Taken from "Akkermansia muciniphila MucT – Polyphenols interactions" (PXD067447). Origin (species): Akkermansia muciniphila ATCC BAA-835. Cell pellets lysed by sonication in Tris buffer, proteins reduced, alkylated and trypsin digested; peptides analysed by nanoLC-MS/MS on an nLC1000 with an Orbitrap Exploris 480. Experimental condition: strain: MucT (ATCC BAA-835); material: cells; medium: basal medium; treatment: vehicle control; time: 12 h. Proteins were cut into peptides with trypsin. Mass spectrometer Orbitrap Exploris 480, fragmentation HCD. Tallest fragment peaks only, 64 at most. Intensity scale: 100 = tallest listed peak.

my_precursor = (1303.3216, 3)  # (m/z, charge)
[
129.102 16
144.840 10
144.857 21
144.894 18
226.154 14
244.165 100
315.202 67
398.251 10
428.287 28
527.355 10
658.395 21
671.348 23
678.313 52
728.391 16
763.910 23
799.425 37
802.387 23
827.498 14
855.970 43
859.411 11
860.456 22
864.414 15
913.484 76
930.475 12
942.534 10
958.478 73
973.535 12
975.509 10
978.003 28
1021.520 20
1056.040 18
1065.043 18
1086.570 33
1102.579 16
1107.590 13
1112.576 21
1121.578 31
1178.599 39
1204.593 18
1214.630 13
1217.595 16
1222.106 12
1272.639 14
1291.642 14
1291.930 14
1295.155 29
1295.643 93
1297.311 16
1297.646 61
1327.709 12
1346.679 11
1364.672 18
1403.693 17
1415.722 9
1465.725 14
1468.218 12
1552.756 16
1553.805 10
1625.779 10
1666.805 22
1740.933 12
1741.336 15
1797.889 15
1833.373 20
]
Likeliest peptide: RLQSGEMGVKGALQAAIDESSINSTFDELSDMVIAPK [99%]
Modifications: none
Explained intensity: 71%
Neutral mass: 3906.943 Da
Order not fixed by the main ion series: R1-Q3, S4-E6, G11-A12, F26-D27, S30-D31, P36-K37
Fragment annotation: 244.165 -> y2 | 913.484 -> b18^2+ | 958.478 -> b9 | 315.202 -> y3 | 1297.646 -> precursor-17^3+ | 855.970 -> b17^2+ | 1178.599 -> b23^2+ | 799.425 -> b16^2+ | 1086.570 -> b10 | 1121.578 -> b22^2+ | 428.287 -> y4 | 978.003 -> b19^2+ | 802.387 -> b7 | 671.348 -> b6 | 763.910 -> b15^2+ | 860.456 -> y8 | 1666.805 -> y15 | 658.395 -> y6 | 1112.576 -> b22-18^2+ | 1021.520 -> b20^2+ | 1056.040 -> b21-18^2+ | 1065.043 -> b21^2+ | 1364.672 -> y12 | 1403.693 -> b27^2+ | 1552.756 -> y14 | 129.102 -> y1-18 | 1297.311 -> precursor-18^3+ | 728.391 -> b14^2+ | 1102.579 -> y10 | 1465.725 -> y13 | 1272.639 -> b25^2+ | 226.154 -> y2-18 | 1214.630 -> b12 | 1327.709 -> b13 | 973.535 -> y9 | 1468.218 -> b28^2+ | 1222.106 -> b24^2+ | 859.411 -> b8 | 1625.779 -> b31^2+ | 398.251 -> b3 | 527.355 -> y5